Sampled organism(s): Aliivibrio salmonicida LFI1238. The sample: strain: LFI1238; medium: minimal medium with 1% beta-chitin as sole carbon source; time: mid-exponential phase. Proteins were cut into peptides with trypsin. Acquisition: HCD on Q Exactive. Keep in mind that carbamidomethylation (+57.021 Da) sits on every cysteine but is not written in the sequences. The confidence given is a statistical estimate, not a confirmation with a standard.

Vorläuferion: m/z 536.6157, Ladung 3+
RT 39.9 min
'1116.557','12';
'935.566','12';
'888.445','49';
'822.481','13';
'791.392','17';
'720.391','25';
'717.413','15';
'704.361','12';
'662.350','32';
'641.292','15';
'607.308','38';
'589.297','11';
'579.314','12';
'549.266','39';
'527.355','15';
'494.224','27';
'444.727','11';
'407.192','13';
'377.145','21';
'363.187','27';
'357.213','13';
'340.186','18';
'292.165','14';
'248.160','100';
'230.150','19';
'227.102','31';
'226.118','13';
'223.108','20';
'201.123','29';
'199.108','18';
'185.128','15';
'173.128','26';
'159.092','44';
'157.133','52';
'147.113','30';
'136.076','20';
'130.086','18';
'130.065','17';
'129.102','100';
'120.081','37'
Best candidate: ISYKDIPELWDTK (confidence 99%)
Modifications: none; Mass error: +0.6 ppm; Intensity explained: 78%; Protein match: Metal-dependent carboxypeptidase (VSAL_I1800, B6ENJ5); Protein positions: 372-384; Observed mass: 1606.825 Da
Fragment ions:
* 248.160 = y(2)
* 129.102 = y(1)-H2O
* 888.445 = y(7)
* 159.092 = W immonium
* 549.266 = y(4)
* 607.308 = b(5)
* 662.350 = y(5)
* 227.102 = internal PE
* 147.113 = y(1)
* 201.123 = b(2)
* 494.224 = internal SYKD
* 363.187 = y(3)
* 173.128 = a(2)
* 720.391 = b(6)
* 136.076 = Y immonium
* 230.150 = y(2)-H2O
* 340.186 = internal IPE
* 199.108 = internal PE-CO
* 130.086 = y(1)-NH3
* 791.392 = y(6)
* 641.292 = internal PELWD
* 292.165 = internal YK
* 357.213 = internal KDI
* 407.192 = internal YKD
* 579.314 = a(5)
* 1116.557 = y(9)
* 704.361 = y(11)^2+
* 444.727 = y(7)^2+
* 589.297 = b(5)-H2O